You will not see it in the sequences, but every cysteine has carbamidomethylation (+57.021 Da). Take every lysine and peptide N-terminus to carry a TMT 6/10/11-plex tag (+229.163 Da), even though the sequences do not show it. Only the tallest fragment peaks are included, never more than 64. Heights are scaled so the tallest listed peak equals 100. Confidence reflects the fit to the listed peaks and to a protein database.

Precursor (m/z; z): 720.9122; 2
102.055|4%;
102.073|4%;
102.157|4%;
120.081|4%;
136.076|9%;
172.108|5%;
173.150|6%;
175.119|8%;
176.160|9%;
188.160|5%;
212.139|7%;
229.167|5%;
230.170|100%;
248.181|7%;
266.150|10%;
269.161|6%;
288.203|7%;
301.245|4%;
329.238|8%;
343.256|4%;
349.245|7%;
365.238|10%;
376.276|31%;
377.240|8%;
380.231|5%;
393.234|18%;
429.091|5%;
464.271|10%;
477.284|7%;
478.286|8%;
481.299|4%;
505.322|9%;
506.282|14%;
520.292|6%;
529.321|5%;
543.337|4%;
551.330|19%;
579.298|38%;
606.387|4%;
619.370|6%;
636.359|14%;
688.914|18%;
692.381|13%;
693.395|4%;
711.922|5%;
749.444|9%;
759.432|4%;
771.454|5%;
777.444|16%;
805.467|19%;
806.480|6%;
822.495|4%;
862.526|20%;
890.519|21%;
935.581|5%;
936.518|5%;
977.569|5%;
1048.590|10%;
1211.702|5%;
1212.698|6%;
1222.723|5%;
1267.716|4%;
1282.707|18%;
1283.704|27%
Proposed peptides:
#1 YADLLMEK (prob. 99%)
Elemental formula: C60[13C]8H111N11[15N]2O18S | Calculated mass: 1439.8100 Da | Precursor error: -0.1 ppm | Explained intensity: 46% | Backbone bonds with an ion: 7 of 7 | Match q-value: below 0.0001 | Organism: Rattus norvegicus | Neutral mass: 1439.810 Da | Order taken from the database: none
Matched peaks: immonium E 102.055 | immonium Y 136.076 | intact tag 230.170 | a1+ 365.238 | y1+ 376.276 | b1+ 393.234 | b2+ 464.271 | y2+ 505.322 | b3+ 579.298 | y3+ 636.359 | b4+ 692.381 | y4+ 749.444 | b5+ 805.467 | y5+ 862.526 | y7+ 1048.590

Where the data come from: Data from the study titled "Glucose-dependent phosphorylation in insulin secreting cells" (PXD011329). Sample species: Rattus norvegicus. Sample conditions: strain: INS-1E; material: cell lysate; medium: Krebs-Ringer bicarbonate HEPES buffer; multiplexed conditions: high glucose 16.7 mM and low glucose 2.5 mM at 5, 30 and 60 min. For digestion, trypsin was used. Tandem mass spectra were obtained on LTQ Orbitrap Elite.